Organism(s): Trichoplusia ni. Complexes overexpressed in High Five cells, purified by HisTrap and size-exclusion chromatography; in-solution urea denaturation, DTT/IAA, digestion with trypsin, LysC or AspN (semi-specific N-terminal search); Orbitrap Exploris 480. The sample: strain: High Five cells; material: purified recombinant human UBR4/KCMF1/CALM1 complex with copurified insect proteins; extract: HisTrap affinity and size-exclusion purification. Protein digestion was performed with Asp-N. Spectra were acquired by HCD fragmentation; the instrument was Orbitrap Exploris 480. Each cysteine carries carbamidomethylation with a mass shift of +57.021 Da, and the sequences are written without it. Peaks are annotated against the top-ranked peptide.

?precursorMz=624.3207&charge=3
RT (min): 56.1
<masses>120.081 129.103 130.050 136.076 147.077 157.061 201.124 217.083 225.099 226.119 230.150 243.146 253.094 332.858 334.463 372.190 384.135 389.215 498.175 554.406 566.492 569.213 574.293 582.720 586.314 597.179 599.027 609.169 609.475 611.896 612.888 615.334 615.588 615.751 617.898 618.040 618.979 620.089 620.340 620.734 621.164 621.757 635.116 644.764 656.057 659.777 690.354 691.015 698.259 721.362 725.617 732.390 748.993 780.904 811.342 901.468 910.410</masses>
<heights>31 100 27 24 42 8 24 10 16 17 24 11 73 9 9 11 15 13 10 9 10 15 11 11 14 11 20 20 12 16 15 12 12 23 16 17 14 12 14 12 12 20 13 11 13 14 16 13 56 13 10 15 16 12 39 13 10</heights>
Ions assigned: 147.077 is y1, 389.215 is y3, 732.390 is y6, 253.094 is b2, 384.135 is b3, 498.175 is b4, 569.213 is b5, 698.259 is b6, 811.342 is b7, 910.410 is b8, 130.050 is y1-NH3, 372.190 is y3-NH3, 225.099 is a2
Peptide: DHMNAEIVTKTIENKQ [0.90]
Modifications: none
Chemical formula: C78H131N23O28S
Monoisotopic mass: 1869.9255 Da
Mass error: +7.9 ppm
Bonds covered: 10 of 15
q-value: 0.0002
Protein match: U5 small nuclear ribonucleoprotein 200 kDa helicase (LOC113505650, A0A7E5WTU0)